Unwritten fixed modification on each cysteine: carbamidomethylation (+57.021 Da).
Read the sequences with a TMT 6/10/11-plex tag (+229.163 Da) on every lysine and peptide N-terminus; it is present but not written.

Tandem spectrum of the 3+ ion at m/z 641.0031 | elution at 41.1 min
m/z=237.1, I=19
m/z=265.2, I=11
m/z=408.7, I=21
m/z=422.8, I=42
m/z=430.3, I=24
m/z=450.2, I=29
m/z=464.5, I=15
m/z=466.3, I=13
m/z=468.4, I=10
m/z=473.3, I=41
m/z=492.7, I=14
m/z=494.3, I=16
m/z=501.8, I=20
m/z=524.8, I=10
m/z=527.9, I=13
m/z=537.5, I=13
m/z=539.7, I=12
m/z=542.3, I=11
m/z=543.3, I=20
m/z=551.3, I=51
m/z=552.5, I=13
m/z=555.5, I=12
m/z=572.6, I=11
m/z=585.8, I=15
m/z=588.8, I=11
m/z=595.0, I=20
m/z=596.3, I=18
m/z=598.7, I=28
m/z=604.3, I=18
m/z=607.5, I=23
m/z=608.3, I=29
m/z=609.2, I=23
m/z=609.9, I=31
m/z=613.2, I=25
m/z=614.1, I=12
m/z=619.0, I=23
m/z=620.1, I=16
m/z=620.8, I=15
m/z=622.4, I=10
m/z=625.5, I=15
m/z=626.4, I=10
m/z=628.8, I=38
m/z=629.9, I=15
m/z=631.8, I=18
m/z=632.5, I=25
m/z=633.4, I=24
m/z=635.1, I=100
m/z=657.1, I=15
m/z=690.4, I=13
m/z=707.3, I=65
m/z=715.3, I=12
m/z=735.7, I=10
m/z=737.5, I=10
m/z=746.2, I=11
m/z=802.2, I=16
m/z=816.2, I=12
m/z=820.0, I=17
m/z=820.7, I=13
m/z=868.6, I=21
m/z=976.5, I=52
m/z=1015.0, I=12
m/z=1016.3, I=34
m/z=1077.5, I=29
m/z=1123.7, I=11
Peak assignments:
430.3,y4
543.3,y5
976.5,y9
539.7,y10++
608.3,b3
707.3,b4
422.8,b5++
473.3,b6++
501.8,b7++
551.3,b8++
492.7,b7-H2O++
542.3,b8-H2O++
737.5,b11-H2O++
635.1,p-H2O+++
Best match: ACFVHTGVYNLGTPR, 0.99
Modifications: only the fixed ones | Elemental formula: C83[13C]4H134N23[15N]O23S | Calculated mass: 1919.9879 Da | Share of listed intensity explained: 36% | Bonds covered: 8 of 14 | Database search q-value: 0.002 | Precursor neutral mass: 1919.987 Da | Stretches of unproven order: A1-F3, Y9-N10, G12-R15

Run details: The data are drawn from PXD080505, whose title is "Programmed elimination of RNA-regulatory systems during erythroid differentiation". Organisms in this study: Homo sapiens and Mus musculus. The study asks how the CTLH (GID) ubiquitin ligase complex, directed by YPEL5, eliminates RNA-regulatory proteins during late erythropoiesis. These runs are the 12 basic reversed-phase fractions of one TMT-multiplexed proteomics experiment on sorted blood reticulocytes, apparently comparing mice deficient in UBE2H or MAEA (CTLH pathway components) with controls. Conditions of this sample: material: sorted blood reticulocytes; method: TMT multiplexed, SPS-MS3 with FAIMS; fraction: BPRP fraction 02. The enzyme used for digestion was trypsin. The spectra were recorded with CID fragmentation. Fragment m/z values are accurate only to about 0.5.